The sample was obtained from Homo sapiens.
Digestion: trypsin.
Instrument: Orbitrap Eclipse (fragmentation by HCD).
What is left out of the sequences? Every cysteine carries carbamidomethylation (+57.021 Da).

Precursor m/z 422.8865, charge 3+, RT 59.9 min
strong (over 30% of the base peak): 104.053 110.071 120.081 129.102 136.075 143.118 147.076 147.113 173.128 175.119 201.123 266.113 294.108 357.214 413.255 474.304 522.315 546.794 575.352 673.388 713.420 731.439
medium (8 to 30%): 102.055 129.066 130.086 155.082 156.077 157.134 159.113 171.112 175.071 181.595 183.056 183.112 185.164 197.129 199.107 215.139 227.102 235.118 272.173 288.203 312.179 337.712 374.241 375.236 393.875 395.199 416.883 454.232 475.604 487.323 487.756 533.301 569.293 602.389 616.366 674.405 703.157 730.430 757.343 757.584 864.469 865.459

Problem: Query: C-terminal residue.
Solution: Arginine [R].

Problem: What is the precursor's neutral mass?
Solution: Mass (neutral) 1265.638 Da, computed as (m/z − 1.00728) × 3.

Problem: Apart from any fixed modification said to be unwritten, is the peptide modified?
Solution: No, nothing to report.

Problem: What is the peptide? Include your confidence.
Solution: SSDLENVPHLR
P(correct): 98%

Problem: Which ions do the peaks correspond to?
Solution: 102.055 (immonium E); 110.071 (immonium H); 147.076 (a2); 175.071 (b2); 175.119 (y1); 288.203 (y2); 393.875 (y10^3); 416.883 (parent-H2O^3); 522.315 (y4); 546.794 (y9^2); 864.469 (y7)